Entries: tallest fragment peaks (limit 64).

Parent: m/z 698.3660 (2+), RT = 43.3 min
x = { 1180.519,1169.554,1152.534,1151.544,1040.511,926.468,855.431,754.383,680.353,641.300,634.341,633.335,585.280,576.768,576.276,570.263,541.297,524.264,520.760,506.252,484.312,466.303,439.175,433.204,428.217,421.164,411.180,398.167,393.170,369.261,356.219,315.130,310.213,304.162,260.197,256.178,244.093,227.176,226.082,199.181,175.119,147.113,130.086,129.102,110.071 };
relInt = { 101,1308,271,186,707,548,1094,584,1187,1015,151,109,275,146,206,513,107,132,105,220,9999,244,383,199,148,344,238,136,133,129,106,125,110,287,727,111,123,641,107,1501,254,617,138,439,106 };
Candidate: LIENATIAHEER 99%
Elemental formula: C59H98N18O21 | Observed mass: 1394.717 Da | Residues the ladder does not order: none
What each peak is: 110.071 Imm-H; 175.119 y1; 199.181 a2; 227.176 b2; 304.162 y2; 315.130 internal ENA; 356.219 b3; 428.217 y7²⁺; 433.204 y3; 520.760 y9²⁺; 541.297 b5; 570.263 y4; 576.276 y10-H2O²⁺; 576.768 y10-NH3²⁺; 585.280 y10²⁺; 641.300 y5; 754.383 y6; 855.431 y7; 926.468 y8; 1040.511 y9; 1151.544 y10-H2O; 1152.534 y10-NH3; 1169.554 y10

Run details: The protease used was trypsin. Peptides were fragmented with HCD and the spectra were recorded on Orbitrap Exploris 480.